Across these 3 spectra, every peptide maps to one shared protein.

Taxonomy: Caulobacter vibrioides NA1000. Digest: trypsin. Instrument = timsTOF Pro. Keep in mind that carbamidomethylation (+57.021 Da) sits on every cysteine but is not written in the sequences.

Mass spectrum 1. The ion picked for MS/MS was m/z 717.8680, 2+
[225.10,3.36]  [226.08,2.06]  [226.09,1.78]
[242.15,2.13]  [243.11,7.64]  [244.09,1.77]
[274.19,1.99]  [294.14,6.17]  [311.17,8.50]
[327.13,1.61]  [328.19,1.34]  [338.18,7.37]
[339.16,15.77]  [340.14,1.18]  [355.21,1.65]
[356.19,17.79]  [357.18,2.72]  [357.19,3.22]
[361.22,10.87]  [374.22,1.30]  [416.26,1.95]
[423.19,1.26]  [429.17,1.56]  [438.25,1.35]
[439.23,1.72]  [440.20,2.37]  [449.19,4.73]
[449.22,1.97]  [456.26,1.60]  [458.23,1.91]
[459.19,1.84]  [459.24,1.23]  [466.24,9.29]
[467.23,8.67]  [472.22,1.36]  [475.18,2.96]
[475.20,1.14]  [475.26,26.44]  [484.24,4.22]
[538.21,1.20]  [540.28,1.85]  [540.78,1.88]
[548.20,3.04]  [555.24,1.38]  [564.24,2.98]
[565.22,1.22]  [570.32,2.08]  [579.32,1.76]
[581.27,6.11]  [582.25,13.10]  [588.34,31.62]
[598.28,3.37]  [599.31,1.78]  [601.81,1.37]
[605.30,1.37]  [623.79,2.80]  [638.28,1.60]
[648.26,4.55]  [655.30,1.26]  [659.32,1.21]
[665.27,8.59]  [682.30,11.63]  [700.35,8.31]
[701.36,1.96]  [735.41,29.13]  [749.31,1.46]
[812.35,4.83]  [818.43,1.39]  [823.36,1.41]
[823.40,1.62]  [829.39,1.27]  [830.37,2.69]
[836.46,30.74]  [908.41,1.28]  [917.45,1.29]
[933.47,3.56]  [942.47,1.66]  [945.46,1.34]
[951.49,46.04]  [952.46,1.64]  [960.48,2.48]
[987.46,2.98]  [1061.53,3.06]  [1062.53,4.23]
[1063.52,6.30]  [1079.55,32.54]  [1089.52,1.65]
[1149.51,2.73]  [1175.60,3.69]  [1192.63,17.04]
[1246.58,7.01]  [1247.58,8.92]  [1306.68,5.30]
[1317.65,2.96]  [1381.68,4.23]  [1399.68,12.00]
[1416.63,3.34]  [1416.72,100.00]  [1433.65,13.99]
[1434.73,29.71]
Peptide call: QNLQDTFLNSVR, secure
Peak identities: 225.10 b2-H2O+, 226.09 b2-NH3+, 242.15 int(LQ), 243.11 b2+, 244.09 int(QD), 274.19 y2+, 328.19 a3+, 338.18 b3-H2O+, 339.16 b3-NH3+, 356.19 b3+, 357.18 int(LQD), 361.22 y3+, 458.23 y4-NH3+, 466.24 b4-H2O+, 467.23 b4-NH3+, 475.26 y4+, 540.28 y9++, 540.78 y9++ isotope, 581.27 b5-H2O+, 582.25 b5-NH3+, 588.34 y5+, 735.41 y6+, 829.39 b7-H2O+, 830.37 b7-NH3+, 836.46 y7+, 933.47 y8-H2O+, 942.47 b8-H2O+, 951.49 y8+, 960.48 b8+, 1061.53 y9-H2O+, 1062.53 y9-NH3+, 1079.55 y9+, 1175.60 y10-NH3+, 1192.63 y10+, 1306.68 y11+, 1434.73 parent+
Apparently also in the isolation window: WPYYDEYGALR/2 at m/z 716.83, with 416.26 y4+, 579.32 y5+, 823.40 y7+, 1149.51 y9+, 1246.58 y10+

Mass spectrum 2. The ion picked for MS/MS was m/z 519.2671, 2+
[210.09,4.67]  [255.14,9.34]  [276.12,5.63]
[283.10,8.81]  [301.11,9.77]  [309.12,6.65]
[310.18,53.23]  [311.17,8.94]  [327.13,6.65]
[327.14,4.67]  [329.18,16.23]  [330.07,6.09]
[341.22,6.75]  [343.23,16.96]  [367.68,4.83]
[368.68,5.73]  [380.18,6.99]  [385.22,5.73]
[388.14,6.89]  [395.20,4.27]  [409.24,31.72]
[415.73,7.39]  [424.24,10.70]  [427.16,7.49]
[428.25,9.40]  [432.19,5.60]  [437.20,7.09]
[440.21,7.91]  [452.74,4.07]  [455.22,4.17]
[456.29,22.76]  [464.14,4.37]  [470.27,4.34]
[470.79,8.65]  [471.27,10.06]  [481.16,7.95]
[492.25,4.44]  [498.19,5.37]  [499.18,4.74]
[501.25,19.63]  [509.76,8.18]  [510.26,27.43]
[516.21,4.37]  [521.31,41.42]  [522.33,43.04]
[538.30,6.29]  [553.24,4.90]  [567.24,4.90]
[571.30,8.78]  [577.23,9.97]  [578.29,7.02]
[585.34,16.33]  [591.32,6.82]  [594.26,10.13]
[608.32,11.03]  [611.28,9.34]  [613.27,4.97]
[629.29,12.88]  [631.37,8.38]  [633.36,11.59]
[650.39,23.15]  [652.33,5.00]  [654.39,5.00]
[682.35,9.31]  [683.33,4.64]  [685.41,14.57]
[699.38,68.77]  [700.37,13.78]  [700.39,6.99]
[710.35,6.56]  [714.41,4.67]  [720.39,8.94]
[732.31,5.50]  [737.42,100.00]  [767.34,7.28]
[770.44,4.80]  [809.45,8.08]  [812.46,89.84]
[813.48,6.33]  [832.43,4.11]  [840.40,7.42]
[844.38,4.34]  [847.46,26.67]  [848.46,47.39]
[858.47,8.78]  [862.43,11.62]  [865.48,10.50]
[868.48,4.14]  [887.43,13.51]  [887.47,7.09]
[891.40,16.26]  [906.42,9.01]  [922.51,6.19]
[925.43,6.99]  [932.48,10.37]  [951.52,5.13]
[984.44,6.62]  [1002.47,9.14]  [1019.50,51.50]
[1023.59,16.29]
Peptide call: DGQSQLVYK, secure
Peak identities: 283.10 b3-H2O+, 301.11 b3+, 310.18 y2+, 311.17 int(SQL-H2O), 329.18 int(SQL), 341.22 int(QLV), 388.14 b4+, 409.24 y3+, 424.24 y7-H2O++, 452.74 y8-H2O++, 498.19 b5-H2O+, 499.18 b5-NH3+, 510.26 parent-H2O++, 516.21 b5+, 522.33 y4+, 611.28 b6-H2O+, 629.29 b6+, 633.36 y5-NH3+, 650.39 y5+, 710.35 b7-H2O+, 720.39 y6-NH3+, 737.42 y6+, 847.46 y7-H2O+, 848.46 y7-NH3+, 865.48 y7+, 891.40 b8+, 922.51 y8+

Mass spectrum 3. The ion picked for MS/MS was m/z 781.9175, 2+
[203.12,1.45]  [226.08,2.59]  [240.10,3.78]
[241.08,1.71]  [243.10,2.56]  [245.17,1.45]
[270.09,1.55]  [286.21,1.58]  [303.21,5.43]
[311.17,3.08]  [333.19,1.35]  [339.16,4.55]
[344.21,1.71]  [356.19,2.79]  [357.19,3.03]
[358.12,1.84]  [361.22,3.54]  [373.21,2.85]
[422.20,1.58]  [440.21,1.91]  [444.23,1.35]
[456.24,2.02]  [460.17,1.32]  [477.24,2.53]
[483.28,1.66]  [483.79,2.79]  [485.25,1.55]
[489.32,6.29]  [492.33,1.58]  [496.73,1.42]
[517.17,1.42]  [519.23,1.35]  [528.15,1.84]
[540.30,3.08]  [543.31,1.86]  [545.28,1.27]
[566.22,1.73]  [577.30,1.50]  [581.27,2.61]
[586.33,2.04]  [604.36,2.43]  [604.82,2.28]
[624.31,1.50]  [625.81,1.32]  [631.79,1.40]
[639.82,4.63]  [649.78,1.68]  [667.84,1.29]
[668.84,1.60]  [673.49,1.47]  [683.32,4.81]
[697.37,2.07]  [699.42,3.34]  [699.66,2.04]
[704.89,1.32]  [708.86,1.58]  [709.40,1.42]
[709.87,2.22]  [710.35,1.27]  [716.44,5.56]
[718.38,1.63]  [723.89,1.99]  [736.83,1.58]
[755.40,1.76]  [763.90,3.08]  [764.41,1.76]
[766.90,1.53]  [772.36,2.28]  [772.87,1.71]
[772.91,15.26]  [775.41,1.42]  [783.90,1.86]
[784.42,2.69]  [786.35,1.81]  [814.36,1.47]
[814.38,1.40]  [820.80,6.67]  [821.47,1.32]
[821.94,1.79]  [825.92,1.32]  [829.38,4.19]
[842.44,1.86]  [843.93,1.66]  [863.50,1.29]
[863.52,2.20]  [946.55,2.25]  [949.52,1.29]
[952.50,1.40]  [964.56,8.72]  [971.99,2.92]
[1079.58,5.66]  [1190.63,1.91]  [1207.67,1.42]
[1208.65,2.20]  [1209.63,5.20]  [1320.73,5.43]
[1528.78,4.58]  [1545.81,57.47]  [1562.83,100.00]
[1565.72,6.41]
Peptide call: QNLQDTFLNSVRK, secure
Peak identities: 226.08 b2-NH3+, 303.21 y2+, 339.16 b3-NH3+, 356.19 b3+, 477.24 int(DTFL), 489.32 y4+, 540.30 y9++, 581.27 b5-H2O+, 586.33 y5-NH3+, 699.42 y6-NH3+, 708.86 b12++, 716.44 y6+, 772.91 parent-H2O++, 829.38 b7-H2O+, 863.52 y7+, 946.55 y8-H2O+, 964.56 y8+, 1079.58 y9+, 1190.63 y10-NH3+, 1320.73 y11+, 1562.83 parent+

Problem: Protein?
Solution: RNA-binding protein Hfq (hfq, B8GW92).

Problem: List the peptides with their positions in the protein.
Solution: QNLQDTFLNSVR (7-18), QNLQDTFLNSVRK (7-19), DGQSQLVYK (51-59).

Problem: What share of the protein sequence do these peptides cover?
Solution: 22/82 residues (27%).